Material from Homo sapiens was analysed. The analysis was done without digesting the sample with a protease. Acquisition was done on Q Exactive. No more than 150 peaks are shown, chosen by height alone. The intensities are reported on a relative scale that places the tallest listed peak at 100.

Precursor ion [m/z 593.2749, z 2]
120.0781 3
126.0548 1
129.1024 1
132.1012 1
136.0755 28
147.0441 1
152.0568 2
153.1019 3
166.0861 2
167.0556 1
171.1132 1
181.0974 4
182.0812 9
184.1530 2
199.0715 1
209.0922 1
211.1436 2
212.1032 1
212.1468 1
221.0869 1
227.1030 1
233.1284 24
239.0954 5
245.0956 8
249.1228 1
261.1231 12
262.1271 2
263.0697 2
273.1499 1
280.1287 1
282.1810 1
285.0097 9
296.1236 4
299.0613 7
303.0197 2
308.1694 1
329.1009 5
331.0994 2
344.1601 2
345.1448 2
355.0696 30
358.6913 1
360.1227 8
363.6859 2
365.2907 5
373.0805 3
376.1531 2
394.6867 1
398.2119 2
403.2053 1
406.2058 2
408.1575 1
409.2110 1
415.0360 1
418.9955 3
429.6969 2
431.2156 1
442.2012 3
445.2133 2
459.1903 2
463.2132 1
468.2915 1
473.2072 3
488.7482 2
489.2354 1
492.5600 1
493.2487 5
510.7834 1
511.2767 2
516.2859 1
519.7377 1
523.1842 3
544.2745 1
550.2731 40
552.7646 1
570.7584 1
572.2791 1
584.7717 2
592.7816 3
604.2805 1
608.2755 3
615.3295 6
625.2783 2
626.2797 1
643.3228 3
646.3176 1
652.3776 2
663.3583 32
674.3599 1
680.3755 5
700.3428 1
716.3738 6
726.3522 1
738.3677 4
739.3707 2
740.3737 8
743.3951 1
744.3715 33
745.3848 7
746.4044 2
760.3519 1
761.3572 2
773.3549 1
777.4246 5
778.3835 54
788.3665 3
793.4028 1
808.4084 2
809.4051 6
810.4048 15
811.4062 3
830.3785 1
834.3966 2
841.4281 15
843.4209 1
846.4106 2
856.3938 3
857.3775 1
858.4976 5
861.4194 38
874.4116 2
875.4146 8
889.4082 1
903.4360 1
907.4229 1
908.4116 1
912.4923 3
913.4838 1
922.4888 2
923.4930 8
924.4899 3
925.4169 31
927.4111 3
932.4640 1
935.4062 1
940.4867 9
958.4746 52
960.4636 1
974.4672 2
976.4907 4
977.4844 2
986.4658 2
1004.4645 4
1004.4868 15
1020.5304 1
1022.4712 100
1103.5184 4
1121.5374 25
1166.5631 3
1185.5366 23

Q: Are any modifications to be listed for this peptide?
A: Yes. Reportable: oxidation on M3.

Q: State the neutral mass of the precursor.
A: The value is 1184.535 Da, the product of (m/z − 1.00728) and 2.

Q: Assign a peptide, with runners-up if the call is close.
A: YPM[Oxidation]DLGGRNF (99%)

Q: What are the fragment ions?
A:
y9	1022.4712
y7	778.3835
y9-CH4SO	958.4746
y5	550.2731
y8-CH4SO	861.4194
y6	663.3583
y8	925.4169
Imm-Y	136.0755
a2	233.1284
parent	1185.5366
b2	261.1231
internal PM[Oxidation]	245.0956
internal PM[Oxidation]D	360.1227
y4	493.2487
y9-H2O	1004.4645
b4	523.1842
internal PM[Oxidation]DL	473.2072
b4-CH4SO	459.1903
b3-CH4SO	344.1601
internal M[Oxidation]D	263.0697
y7-NH3	761.3572
y1	166.0861
internal M[Oxidation]DL	376.1531
b2 isotope	262.1271
y8-CH4SO²⁺	431.2156
y8²⁺	463.2132
y2	280.1287
internal LG	171.1132
b3	408.1575
Further peaks fit a co-eluting peptide: TPRLM[Oxidation]EPYY (2+, m/z 593.29): y1 182.0812, y2 345.1448, b4 468.2915, b5 615.3295, b6 744.3715, b7 841.4281, b8 1004.4868